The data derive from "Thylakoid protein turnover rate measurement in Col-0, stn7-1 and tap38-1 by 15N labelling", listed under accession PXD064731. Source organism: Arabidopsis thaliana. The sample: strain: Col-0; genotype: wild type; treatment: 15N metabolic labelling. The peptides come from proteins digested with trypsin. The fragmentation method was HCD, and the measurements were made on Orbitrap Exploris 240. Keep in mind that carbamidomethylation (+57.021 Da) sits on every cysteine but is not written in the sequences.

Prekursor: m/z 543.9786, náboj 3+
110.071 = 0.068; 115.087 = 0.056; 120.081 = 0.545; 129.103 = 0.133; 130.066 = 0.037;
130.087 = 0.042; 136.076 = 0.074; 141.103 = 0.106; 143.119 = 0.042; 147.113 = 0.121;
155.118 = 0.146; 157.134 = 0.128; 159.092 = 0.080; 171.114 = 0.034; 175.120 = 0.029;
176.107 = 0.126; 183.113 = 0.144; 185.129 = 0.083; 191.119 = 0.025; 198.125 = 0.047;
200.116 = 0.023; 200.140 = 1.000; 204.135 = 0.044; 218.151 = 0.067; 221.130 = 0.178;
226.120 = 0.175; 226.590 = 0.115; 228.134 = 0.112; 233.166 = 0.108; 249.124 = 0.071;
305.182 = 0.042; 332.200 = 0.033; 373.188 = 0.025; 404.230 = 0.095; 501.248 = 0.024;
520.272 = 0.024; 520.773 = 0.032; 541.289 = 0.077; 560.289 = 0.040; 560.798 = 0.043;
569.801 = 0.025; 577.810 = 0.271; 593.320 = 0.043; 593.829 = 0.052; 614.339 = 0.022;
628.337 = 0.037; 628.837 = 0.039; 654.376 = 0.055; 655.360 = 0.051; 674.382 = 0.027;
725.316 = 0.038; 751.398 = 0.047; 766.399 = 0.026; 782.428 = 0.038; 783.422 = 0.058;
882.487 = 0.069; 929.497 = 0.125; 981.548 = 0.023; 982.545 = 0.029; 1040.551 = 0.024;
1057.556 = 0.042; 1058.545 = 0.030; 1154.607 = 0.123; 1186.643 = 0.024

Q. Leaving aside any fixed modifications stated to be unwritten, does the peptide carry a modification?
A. No modifications to list.

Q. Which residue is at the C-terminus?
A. That is lysine (K).

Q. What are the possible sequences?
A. LAFLGFVVQHNVTGK
Confidence in the match: high, 99%

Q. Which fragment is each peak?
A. y1 +K 147.113 | y2 +G 204.135 | y3 +T 305.182 | y6 +HNV 655.360 | y7 +Q 783.422 | y8 +V 882.487 | y9 +V 981.548 | y11++ +GF 593.320 | b2 +LA 185.129 | b3 +F 332.200 | y1-H2O 129.103 | y1-NH3 130.087 | y7-NH3 766.399 | b12-H2O++ 654.376 | a2 157.134 | imm H 110.071 | imm F 120.081

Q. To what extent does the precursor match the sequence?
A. The theoretical value, m/z 543.9752, yields a relative error of +6.2 ppm.

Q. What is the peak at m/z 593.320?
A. Peak m/z 593.320 -> y11++: the last 11 residues (GFVVQHNVTGK), charge 2+.